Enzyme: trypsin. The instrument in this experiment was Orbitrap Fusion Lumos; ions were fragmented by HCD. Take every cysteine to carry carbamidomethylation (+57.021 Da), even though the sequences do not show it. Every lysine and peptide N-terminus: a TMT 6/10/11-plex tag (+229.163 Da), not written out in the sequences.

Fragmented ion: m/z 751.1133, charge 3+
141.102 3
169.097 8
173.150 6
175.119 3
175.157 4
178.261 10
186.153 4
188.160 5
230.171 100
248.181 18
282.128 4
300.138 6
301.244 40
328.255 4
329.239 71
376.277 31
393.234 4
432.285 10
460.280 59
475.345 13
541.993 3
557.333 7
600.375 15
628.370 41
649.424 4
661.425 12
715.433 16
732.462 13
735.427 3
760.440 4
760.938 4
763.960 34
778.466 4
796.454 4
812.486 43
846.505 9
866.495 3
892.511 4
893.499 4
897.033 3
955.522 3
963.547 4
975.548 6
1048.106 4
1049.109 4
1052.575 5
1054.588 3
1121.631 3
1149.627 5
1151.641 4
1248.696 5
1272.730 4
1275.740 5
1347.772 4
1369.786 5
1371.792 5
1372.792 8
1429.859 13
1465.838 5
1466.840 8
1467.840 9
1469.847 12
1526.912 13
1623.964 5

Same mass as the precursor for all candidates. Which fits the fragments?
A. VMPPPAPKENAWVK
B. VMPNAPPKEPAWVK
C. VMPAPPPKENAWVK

C fits best.

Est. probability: 99%
What each peak is:
141.102  PA-CO internal
169.097  PA internal
230.171  cleaved tag
300.138  MPA internal
301.244  a1
329.239  b1
376.277  y1
432.285  a2
460.280  b2
475.345  y2
557.333  b3
600.375  a4
628.370  b4
649.424  PPPK internal
661.425  y3
715.433  y8^2+
732.462  y4
760.440  b10^2+
760.938  b10^2+ 13C
763.960  y9^2+
778.466  PPPKE internal
812.486  y10^2+
846.505  y5
866.495  PPKENA internal
892.511  PPPKEN internal
955.522  PKENAW internal
975.548  y6
1429.859  y8
1526.912  y9
1623.964  y10